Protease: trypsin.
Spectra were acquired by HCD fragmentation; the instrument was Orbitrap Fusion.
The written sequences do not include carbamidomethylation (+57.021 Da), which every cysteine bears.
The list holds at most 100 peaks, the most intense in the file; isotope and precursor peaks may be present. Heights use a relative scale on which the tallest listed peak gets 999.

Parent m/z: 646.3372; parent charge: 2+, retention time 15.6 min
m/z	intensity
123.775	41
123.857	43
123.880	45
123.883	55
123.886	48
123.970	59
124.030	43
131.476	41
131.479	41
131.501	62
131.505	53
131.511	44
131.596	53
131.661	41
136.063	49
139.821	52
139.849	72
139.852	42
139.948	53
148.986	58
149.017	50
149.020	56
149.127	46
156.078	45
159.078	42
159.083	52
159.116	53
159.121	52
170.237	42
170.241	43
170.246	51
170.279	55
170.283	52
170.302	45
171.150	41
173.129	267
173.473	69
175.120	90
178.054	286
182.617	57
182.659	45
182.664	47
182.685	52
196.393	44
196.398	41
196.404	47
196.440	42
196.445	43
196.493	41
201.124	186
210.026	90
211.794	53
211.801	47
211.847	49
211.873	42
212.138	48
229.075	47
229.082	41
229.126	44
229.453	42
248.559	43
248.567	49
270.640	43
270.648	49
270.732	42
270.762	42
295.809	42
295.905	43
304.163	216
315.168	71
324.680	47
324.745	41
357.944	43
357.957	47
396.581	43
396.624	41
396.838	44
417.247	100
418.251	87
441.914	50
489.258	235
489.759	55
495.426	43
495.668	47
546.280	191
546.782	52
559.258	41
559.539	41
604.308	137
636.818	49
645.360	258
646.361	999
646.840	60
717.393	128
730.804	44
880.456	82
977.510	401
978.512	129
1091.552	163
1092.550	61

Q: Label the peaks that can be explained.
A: 175.120 y1, 304.163 y2, 604.308 y5, 717.393 y6, 880.456 y7, 977.510 y8, 489.258 y8^2+, 1091.552 y9, 546.280 y9^2+, 201.124 b2, 315.168 b3, 173.129 a2, 489.759 y8^2+ isotope, 546.782 y9^2+ isotope, 978.512 y8 isotope, 1092.550 y9 isotope

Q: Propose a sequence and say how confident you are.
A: TVNPYIGKDER 99%

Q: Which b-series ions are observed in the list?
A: b2 and b3.

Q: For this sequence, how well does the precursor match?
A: The m/z should be 646.3357 in theory, so the error is +2.3 ppm.

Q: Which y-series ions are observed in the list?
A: y1, y2, y5, y6, y7, y8 and y9.

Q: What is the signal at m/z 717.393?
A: The peak at m/z 717.393 belongs to y6, i.e. the last 6 residues (IGKDER), charge 1+.